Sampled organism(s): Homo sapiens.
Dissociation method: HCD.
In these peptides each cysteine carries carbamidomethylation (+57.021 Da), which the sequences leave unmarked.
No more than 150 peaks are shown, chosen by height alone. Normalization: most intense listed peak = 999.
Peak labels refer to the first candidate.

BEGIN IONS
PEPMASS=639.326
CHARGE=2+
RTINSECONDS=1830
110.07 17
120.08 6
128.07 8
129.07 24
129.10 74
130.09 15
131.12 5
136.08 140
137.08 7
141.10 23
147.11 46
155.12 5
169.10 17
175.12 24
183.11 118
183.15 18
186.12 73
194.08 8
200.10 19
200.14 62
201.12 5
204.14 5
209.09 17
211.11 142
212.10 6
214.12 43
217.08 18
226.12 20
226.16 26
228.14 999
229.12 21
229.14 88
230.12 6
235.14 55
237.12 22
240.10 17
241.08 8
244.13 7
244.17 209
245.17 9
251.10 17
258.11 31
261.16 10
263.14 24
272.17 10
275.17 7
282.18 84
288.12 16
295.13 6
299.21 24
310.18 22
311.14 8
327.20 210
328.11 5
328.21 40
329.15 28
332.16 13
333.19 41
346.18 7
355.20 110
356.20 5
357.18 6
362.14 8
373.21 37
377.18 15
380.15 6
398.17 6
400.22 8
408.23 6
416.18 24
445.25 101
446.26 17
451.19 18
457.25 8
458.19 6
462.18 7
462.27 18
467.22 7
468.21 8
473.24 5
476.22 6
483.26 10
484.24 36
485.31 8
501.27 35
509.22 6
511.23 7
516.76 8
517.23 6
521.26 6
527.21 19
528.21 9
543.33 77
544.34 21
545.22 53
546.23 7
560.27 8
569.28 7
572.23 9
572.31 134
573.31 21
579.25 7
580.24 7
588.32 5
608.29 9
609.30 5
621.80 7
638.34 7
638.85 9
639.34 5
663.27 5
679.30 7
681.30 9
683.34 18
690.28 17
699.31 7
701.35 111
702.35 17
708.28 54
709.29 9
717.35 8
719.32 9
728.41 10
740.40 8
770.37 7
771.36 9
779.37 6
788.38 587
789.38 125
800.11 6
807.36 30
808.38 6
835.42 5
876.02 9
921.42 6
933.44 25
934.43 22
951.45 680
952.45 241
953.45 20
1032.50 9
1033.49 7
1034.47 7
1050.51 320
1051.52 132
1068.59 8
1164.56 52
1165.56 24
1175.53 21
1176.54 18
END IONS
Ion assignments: 129.10 [y1-H2O] | 130.09 [y1-NH3] | 136.08 [imm Y] | 137.08 [imm Y 13C] | 147.11 [y1] | 186.12 [int NV-CO] | 200.10 [int AQ] | 200.14 [a2] | 211.11 [b2-NH3] | 214.12 [int NV] | 217.08 [int SE] | 226.16 [y2-H2O] | 228.14 [b2] | 229.14 [b2 13C] | 235.14 [int VY-CO] | 240.10 [int QE-H2O] | 244.17 [y2] | 245.17 [y2 13C] | 251.10 [int YS] | 258.11 [int QE] | 263.14 [int VY] | 288.12 [int SEA] | 299.21 [a3] | 310.18 [b3-NH3] | 311.14 [int EAQ-H2O] | 327.20 [b3] | 328.21 [b3 13C] | 329.15 [int EAQ] | 355.20 [y3-H2O] | 356.20 [y3-H2O 13C] | 362.14 [int YSE-H2O] | 373.21 [y3] | 377.18 [int NVY] | 380.15 [int YSE] | 416.18 [int SEAQ] | 451.19 [int YSEA] | 458.19 [int EAQE] | 467.22 [y8-H2O^2] | 473.24 [b4-NH3] | 476.22 [y8^2] | 483.26 [y4-H2O] | 484.24 [y4-NH3] | 501.27 [y4] | 516.76 [y9-H2O^2] | 560.27 [b5-NH3] | 572.31 [y5] | 573.31 [y5 13C] | 683.34 [y6-H2O] | 701.35 [y6] | 770.37 [y7-H2O] | 771.36 [y7-NH3] | 788.38 [y7] | 789.38 [y7 13C] | 933.44 [y8-H2O] | 951.45 [y8] | 952.45 [y8 13C] | 953.45 [y8 13C2] | 1032.50 [y9-H2O] | 1033.49 [y9-NH3] | 1034.47 [b9] | 1050.51 [y9] | 1051.52 [y9 13C] | 1164.56 [y10] | 1165.56 [y10 13C]
Shortlist:
1) LNVYSEAQEPK [near certain]
Formula: C56H88N14O20; Monoisotopic mass: 1276.6299 Da; Share of listed intensity explained: 80%; Taxon: Homo sapiens; Observed mass: 1276.637 Da